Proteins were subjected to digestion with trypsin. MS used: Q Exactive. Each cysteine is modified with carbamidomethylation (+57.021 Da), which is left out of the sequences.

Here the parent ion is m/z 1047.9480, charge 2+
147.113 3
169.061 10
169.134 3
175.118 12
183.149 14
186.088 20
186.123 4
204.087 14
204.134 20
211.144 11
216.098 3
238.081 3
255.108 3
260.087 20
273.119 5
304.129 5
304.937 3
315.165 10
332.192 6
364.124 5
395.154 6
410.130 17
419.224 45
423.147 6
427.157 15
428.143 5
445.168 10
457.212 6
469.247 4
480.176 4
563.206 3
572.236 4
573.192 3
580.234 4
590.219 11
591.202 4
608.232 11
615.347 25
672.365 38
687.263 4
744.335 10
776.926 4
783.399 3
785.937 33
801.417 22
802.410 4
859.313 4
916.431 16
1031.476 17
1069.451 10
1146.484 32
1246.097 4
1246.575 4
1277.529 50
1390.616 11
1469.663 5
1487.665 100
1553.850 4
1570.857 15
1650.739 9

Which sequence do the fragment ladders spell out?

The 2+ precursor ion, m/z 1047.9480, has neutral mass 2093.881 Da.

y series | from C-terminus | start H2O + H+ (19.018):
y1 147.113: +128.095 = K
y2 204.134: +57.021 = G
y3 332.192: +128.058 = Q
y4 419.224: +87.032 = S
y6 615.347: +196.123 = a gap (could be P + V, in either order)
y7 672.365: +57.018 = G
y8 801.417: +129.052 = E
y9 916.431: +115.014 = D
y10 1031.476: +115.045 = D
y11 1146.484: +115.008 = D
y12 1277.529: +131.045 = M
y13 1390.616: +113.087 = L/I
y14 1487.665: +97.049 = P
y15 1650.739: +163.074 = Y
The whole peptide (MH+) lies 444.15 above the last y ion, matching a gap (residues unknown)

b ions: N-terminus first, starting mass one proton (1.007):
b2 186.088: +185.081 = a gap (could be A + N, or G + Q, in either order)
b3 273.119: +87.031 = S
b5 445.168: +172.049 = a gap (could be D + G, in either order)
b6 608.232: +163.064 = Y

Together the steps give [gap 185.081]S[gap 172.049]YPLMDDDEG[gap 196.123]SQGK, with each open stretch written as its mass. L = Leu or Ile.

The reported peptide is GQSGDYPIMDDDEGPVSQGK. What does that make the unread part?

185.081 = GQ (calculated 185.080)
172.049 = GD (calculated 172.048)
196.123 = PV (calculated 196.121)
Its calculated mass is 2093.885 Da, and the precursor gives 2093.881.

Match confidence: 0.99
What each peak is: 147.113 = y(1); 169.061 = b(2)-NH3; 183.149 = int PI-CO; 186.088 = b(2); 186.123 = y(2)-H2O; 204.134 = y(2); 211.144 = int PI; 216.098 = int QS; 255.108 = b(3)-H2O; 260.087 = int SGD; 273.119 = b(3); 315.165 = y(3)-NH3; 332.192 = y(3); 419.224 = y(4); 427.157 = b(5)-H2O; 428.143 = b(5)-NH3; 445.168 = b(5); 457.212 = int PIMD; 572.236 = int PIMDD; 580.234 = a(6); 590.219 = b(6)-H2O; 591.202 = b(6)-NH3; 608.232 = b(6); 615.347 = y(6); 672.365 = y(7); 687.263 = b(7)-H2O; 744.335 = y(14)++; 783.399 = y(8)-H2O; 801.417 = y(8); 916.431 = y(9); 1031.476 = y(10); 1146.484 = y(11); 1277.529 = y(12); 1390.616 = y(13); 1469.663 = y(14)-H2O; 1487.665 = y(14); 1650.739 = y(15)